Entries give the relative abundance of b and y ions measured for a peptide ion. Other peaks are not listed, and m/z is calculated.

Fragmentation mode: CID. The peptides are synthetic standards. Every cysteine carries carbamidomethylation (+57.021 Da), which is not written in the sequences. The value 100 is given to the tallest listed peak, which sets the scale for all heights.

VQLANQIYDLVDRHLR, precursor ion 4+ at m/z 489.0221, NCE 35
-----
175.1190 1 [y1]
194.4592 1 [y4^3]
213.1346 1 [y3^2]
228.1343 7 [b2]
265.8243 1 [y6^3]
288.2030 1 [y2]
291.1852 2 [y4^2]
303.5190 2 [y7^3]
341.2183 3 [b3]
341.8613 1 [y8^3]
348.6986 1 [y5^2]
396.2158 11 [y9^3]
398.2328 2 [y6^2]
412.2554 2 [b4]
425.2619 1 [y3]
433.9105 4 [y10^3]
454.7749 5 [y7^2]
476.5966 3 [y11^3]
512.2883 10 [y8^2]
514.6110 2 [y12^3]
526.2984 2 [b5]
538.2900 8 [y13^3]
555.9617 1 [b14^3]
575.9847 64 [y14^3]
581.3630 1 [y4]
593.6564 100 [b15^3]
593.8200 100 [y9^2]
618.6709 5 [y15^3]
650.3621 28 [y10^2]
654.3569 32 [b6]
696.3900 1 [y5]
714.3913 2 [y11^2]
764.9095 1 [b13^2]
767.4410 3 [b7]
771.4128 3 [y12^2]
806.9313 1 [y13^2]
908.5425 1 [y7]
930.5043 1 [b8]
1045.5312 1 [b9]
-----

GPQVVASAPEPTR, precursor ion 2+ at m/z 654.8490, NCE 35
-----
276.1666 1 [y2]
283.1401 3 [b3]
373.2194 10 [y3]
379.1956 1 [y7^2]
382.2085 10 [b4]
414.7141 1 [y8^2]
464.2484 7 [y9^2]
481.2769 25 [b5]
502.2620 2 [y4]
513.7825 1 [y10^2]
552.3140 30 [b6]
577.8118 1 [y11^2]
599.3148 100 [y5]
626.3383 1 [y12^2]
639.3461 19 [b7]
670.3519 33 [y6]
710.3832 50 [b8]
757.3839 44 [y7]
807.4359 1 [b9]
828.4210 55 [y8]
927.4894 28 [y9]
936.4785 7 [b10]
1026.5579 7 [y10]
1033.5312 1 [b11]
1134.5790 2 [b12]
1154.6165 1 [y11]
-----

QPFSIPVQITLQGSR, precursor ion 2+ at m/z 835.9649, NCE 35
-----
262.1510 1 [y2]
319.1725 2 [y3]
373.1870 1 [b3]
447.2310 3 [y4]
451.7563 1 [y8^2]
460.2191 1 [b4]
501.2906 1 [y9^2]
549.8170 8 [y10^2]
560.3151 3 [y5]
573.3031 4 [b5]
606.3589 1 [y11^2]
649.8750 1 [y12^2]
661.3628 9 [y6]
670.3559 1 [b6]
723.4092 1 [y13^2]
769.4243 1 [b7]
771.9355 2 [y14^2]
774.4468 4 [y7]
897.4828 1 [b8]
902.5054 7 [y8]
1001.5738 1 [y9]
1010.5670 1 [b9]
1098.6266 100 [y10]
1111.6146 1 [b10]
1211.7107 2 [y11]
1224.6987 1 [b11]
1298.7427 1 [y12]
1352.7573 1 [b12]
1409.7787 1 [b13]
1445.8110 1 [y13]
1496.8108 1 [b14]
1542.8639 1 [y14]
-----

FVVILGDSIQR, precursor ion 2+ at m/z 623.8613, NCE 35
-----
175.1190 1 [y1]
247.1441 11 [b2]
303.1775 5 [y2]
346.2125 17 [b3]
394.7167 1 [y7^2]
416.2616 4 [y3]
451.2587 1 [y8^2]
459.2966 26 [b4]
500.7929 11 [y9^2]
503.2936 9 [y4]
550.3271 1 [y10^2]
572.3807 59 [b5]
618.3206 9 [y5]
629.4021 1 [b6]
675.3420 100 [y6]
744.4291 5 [b7]
788.4261 36 [y7]
831.4611 4 [b8]
901.5101 22 [y8]
944.5452 4 [b9]
1000.5786 20 [y9]
1072.6038 7 [b10]
1099.6470 1 [y10]
-----

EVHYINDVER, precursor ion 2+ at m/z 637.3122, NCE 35
-----
229.1183 1 [b2]
304.1616 2 [y2]
366.1772 14 [b3]
373.1956 1 [y6^2]
403.2299 16 [y3]
436.2009 1 [b7^2]
454.7273 1 [y7^2]
518.2569 6 [y4]
523.2567 100 [y8^2]
529.2405 14 [b4]
550.2563 2 [b9^2]
572.7909 18 [y9^2]
632.2998 7 [y5]
642.3246 1 [b5]
745.3839 35 [y6]
756.3675 3 [b6]
871.3945 7 [b7]
908.4472 42 [y7]
970.4629 2 [b8]
1045.5061 4 [y8]
1099.5055 5 [b9]
-----

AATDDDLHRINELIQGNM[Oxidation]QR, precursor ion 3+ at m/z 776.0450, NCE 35
-----
244.1292 1 [b3]
303.1775 2 [y2]
311.1423 1 [y5^2]
359.1561 1 [b4]
375.1716 2 [y6^2]
420.1801 1 [b8^2]
431.7136 1 [y7^2]
450.2129 2 [y3]
474.1831 1 [b5]
488.2556 1 [y8^2]
498.2307 5 [b9^2]
554.7727 3 [b10^2]
564.2559 4 [y4]
589.2100 7 [b6]
611.7942 5 [b11^2]
621.2773 16 [y5]
666.3405 1 [y11^2]
676.3155 24 [b12^2]
702.2941 5 [b7]
732.8575 32 [b13^2]
744.3910 20 [y12^2]
749.3359 31 [y6]
789.3995 13 [b14^2]
812.9205 5 [y13^2]
839.3530 18 [b8]
853.4288 16 [b15^2]
862.4200 9 [y7]
869.4625 5 [y14^2]
881.9396 4 [b16^2]
926.9760 5 [y15^2]
975.5040 8 [y8]
984.4894 7 [y16^2]
995.4541 3 [b9]
1012.4787 1 [b18^2]
1042.0029 100 [y17^2]
1076.5081 4 [b19^2]
1092.5267 5 [y18^2]
1104.5466 3 [y9]
1108.5382 3 [b10]
1128.0453 2 [y19^2]
1218.5896 4 [y10]
1222.5811 1 [b11]
1331.6736 1 [y11]
1351.6237 1 [b12]
1464.7078 1 [b13]
1577.7919 1 [b14]
-----

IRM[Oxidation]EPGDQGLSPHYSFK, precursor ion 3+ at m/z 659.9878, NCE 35
-----
191.1103 1 [y3^2]
209.1176 5 [b3^2]
270.1924 13 [b2]
294.1812 5 [y2]
322.1653 3 [b5^2]
341.1714 20 [y5^2]
381.2133 21 [y3]
389.6978 36 [y6^2]
408.1895 16 [b7^2]
417.2278 10 [b3]
433.2138 26 [y7^2]
472.2187 43 [b8^2]
489.7558 19 [y8^2]
500.7295 35 [b9^2]
518.2665 30 [y9^2]
544.2766 36 [y4]
546.2704 50 [b4]
557.2715 27 [b10^2]
582.2958 55 [y10^2]
600.7875 39 [b11^2]
639.8093 78 [y11^2]
643.3232 72 [b5]
668.3200 7 [y12^2]
681.3355 20 [y5]
700.3447 38 [b6]
716.8464 25 [y13^2]
717.8433 50 [b13^2]
778.3882 100 [y6]
781.3677 13 [y14^2]
799.3750 47 [b14^2]
815.3716 56 [b7]
842.8911 14 [b15^2]
854.8854 12 [y15^2]
865.4203 91 [y7]
916.4252 33 [b16^2]
943.4302 26 [b8]
978.5043 20 [y8]
1000.4517 30 [b9]
1035.5258 38 [y9]
1113.5358 11 [b10]
1163.5844 9 [y10]
1200.5677 8 [b11]
1278.6113 1 [y11]
1434.6794 1 [b13]
-----

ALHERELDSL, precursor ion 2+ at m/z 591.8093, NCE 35
-----
185.1284 1 [b2]
219.1339 4 [y2]
304.1692 5 [b5^2]
322.1874 7 [b3]
334.1609 2 [y3]
368.6905 3 [b6^2]
425.2325 7 [b7^2]
431.2193 1 [y7^2]
447.2449 2 [y4]
451.2299 4 [b4]
482.7460 49 [b8^2]
499.7487 100 [y8^2]
526.2620 54 [b9^2]
556.2908 4 [y9^2]
576.2875 1 [y5]
607.3311 3 [b5]
732.3887 8 [y6]
736.3737 5 [b6]
849.4577 14 [b7]
861.4312 16 [y7]
964.4847 11 [b8]
998.4902 7 [y8]
1051.5167 2 [b9]
1111.5742 1 [y9]
-----

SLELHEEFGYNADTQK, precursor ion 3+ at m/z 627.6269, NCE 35
-----
188.6132 1 [y3^2]
201.1234 6 [b2]
246.1266 1 [y4^2]
275.1714 2 [y2]
290.6581 1 [b5^2]
330.1660 7 [b3]
338.6667 11 [y6^2]
355.1794 2 [b6^2]
376.2191 9 [y3]
419.7007 3 [b7^2]
420.1983 20 [y7^2]
443.2500 2 [b4]
448.7090 10 [y8^2]
491.2460 39 [y4]
493.2349 13 [b8^2]
521.7457 29 [b9^2]
522.2433 29 [y9^2]
562.2831 52 [y5]
580.3090 10 [b5]
586.7646 7 [y10^2]
603.2773 60 [b10^2]
660.2988 34 [b11^2]
676.3260 100 [y6]
695.8173 34 [b12^2]
709.3515 2 [b6]
719.8153 3 [y12^2]
753.3308 8 [b13^2]
776.3574 13 [y13^2]
803.8546 7 [b14^2]
838.3941 19 [b7]
839.3893 28 [y7]
840.8787 98 [y14^2]
867.8839 12 [b15^2]
896.4108 22 [y8]
897.4207 12 [y15^2]
985.4625 20 [b8]
1042.4840 21 [b9]
1043.4792 16 [y9]
1172.5219 1 [y10]
1205.5474 9 [b10]
1301.5645 1 [y11]
1319.5902 1 [b11]
-----

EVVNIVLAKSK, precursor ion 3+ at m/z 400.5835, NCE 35
-----
147.1128 1 [y1]
181.6235 1 [y3^2]
217.1421 2 [y4^2]
229.1183 2 [b2]
234.1448 1 [y2]
273.6841 23 [y5^2]
323.2183 45 [y6^2]
328.1867 1 [b3]
379.7604 37 [y7^2]
433.2769 1 [y4]
436.7818 100 [y8^2]
442.2296 2 [b4]
486.3160 42 [y9^2]
527.3188 2 [b10^2]
546.3610 1 [y5]
555.3137 1 [b5]
645.4294 1 [y6]
654.3821 2 [b6]
-----

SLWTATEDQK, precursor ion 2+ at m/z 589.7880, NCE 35
-----
201.1234 7 [b2]
275.1714 5 [y2]
346.1665 1 [y6^2]
387.2027 12 [b3]
390.1983 8 [y3]
488.2504 16 [b4]
489.7300 100 [y8^2]
519.2409 11 [y4]
546.2720 5 [y9^2]
559.2875 15 [b5]
620.2886 28 [y5]
660.3351 7 [b6]
691.3257 24 [y6]
789.3777 3 [b7]
792.3734 35 [y7]
904.4047 6 [b8]
978.4527 34 [y8]
1032.4633 4 [b9]
-----

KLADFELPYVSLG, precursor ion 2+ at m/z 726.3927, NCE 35
-----
242.1863 1 [b2]
276.1554 9 [y3]
313.2234 1 [b3]
375.2238 3 [y4]
409.2263 1 [b7^2]
428.2504 2 [b4]
457.7527 1 [b8^2]
538.2871 1 [y5]
539.2844 1 [b9^2]
575.3188 11 [b5]
588.8186 19 [b10^2]
632.3346 47 [b11^2]
635.3399 55 [y6]
688.8766 100 [b12^2]
704.3614 13 [b6]
748.4240 10 [y7]
817.4454 61 [b7]
877.4666 2 [y8]
914.4982 2 [b8]
1024.5350 2 [y9]
1077.5615 10 [b9]
1139.5619 1 [y10]
1176.6299 44 [b10]
1210.5990 1 [y11]
1263.6620 15 [b11]
1323.6831 1 [y12]
-----

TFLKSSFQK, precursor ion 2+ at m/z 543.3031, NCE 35
-----
249.1234 49 [b2]
255.1396 1 [y4^2]
275.1714 3 [y2]
289.1708 1 [b5^2]
362.2074 17 [b3]
406.2211 1 [b7^2]
419.2451 60 [y7^2]
422.2398 6 [y3]
470.2504 1 [b8^2]
490.3024 4 [b4]
492.7793 25 [y8^2]
509.2718 12 [y4]
577.3344 5 [b5]
596.3038 87 [y5]
664.3665 3 [b6]
724.3988 73 [y6]
811.4349 8 [b7]
837.4828 100 [y7]
939.4935 19 [b8]
984.5513 1 [y8]
-----